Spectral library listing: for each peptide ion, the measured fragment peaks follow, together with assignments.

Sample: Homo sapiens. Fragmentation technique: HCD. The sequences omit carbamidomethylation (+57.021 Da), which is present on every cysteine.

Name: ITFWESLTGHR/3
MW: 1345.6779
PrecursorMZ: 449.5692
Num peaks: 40
110.072 76 H immonium
120.082 592 F immonium
130.066 147
132.082 139
142.123 431
147.092 80
152.108 97
159.093 542 W immonium
170.061 126
175.088 478
175.120 420 y1
187.088 144
187.145 438 a2
195.089 60 int(GH)
197.130 89 b2-H2O
215.140 163 b2
216.103 122
221.130 456 int(TF-CO)
225.103 66
249.125 100 int(TF)
252.146 61
288.135 61 int(WE-CO)
299.104 105
306.162 358 int(FW-CO)
312.181 86 y2
316.130 142 int(WE)
334.157 312 int(FW)
369.201 375 y3
453.223 66 y4-NH3
470.250 784 y4
475.730 83
484.736 180 y8-NH3²⁺
493.249 76 y8²⁺
583.335 257 y5
652.357 98 y6-H2O
653.349 66
670.367 999 y6
781.399 245 y7-H2O
799.410 936 y7
985.489 334 y8
Confidence: high, 99%

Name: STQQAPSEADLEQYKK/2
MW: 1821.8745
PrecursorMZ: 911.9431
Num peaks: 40
129.065 49
129.102 63 y1-H2O
146.092 48
171.076 90 b2-H2O
239.113 52
240.097 138
257.124 145 int(QQ)
275.207 40 y2
299.135 136 b3-H2O
311.134 60
317.145 77 b3
334.171 111
385.171 52 int(APSE)
427.192 41 b4-H2O
429.245 42
445.203 129 b4
498.229 44 b5-H2O
499.213 38 b5-NH3
500.197 76 int(PSEAD)
516.240 121 b5
566.329 58 y4
654.328 63 y11²⁺
689.848 51 y12²⁺
695.369 39 y5
742.321 55
808.455 128 y6
808.895 45 y14-H2O²⁺
870.377 43
923.476 58 y7
994.515 73 y8
1033.446 48
1123.549 42 y9
1161.538 52
1210.593 88 y10
1289.630 66 y11-H2O
1290.615 53 y11-NH3
1307.644 999 y11
1378.680 230 y12
1489.708 64 y13-NH3
1506.709 41
Confidence: high, 99%

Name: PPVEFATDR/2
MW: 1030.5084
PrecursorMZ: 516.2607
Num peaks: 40
129.101 101
133.084 92
136.074 96
145.096 254 int(AT-CO)
165.091 82
169.133 554 int(PV-CO)
173.092 263 int(AT)
175.119 527 y1
195.112 88 b2
197.128 235 int(PV)
201.123 79 int(VE-CO)
229.118 67 int(VE)
233.190 63
276.064 57
277.216 102
283.140 60
288.203 57
294.181 68 b3
326.170 156 int(PVE)
352.198 90
359.205 88
369.224 333
391.193 86 y3
423.223 77 b4
462.229 179 y4
467.734 307 y8²⁺
482.308 232
483.283 78
597.334 113
598.337 121
609.298 439 y5
720.331 104 y6-H2O
738.340 999 y6
757.365 106
758.368 279
801.326 75
837.408 645 y7
857.441 125
858.433 87
934.461 989 y8
Confidence: high, 99%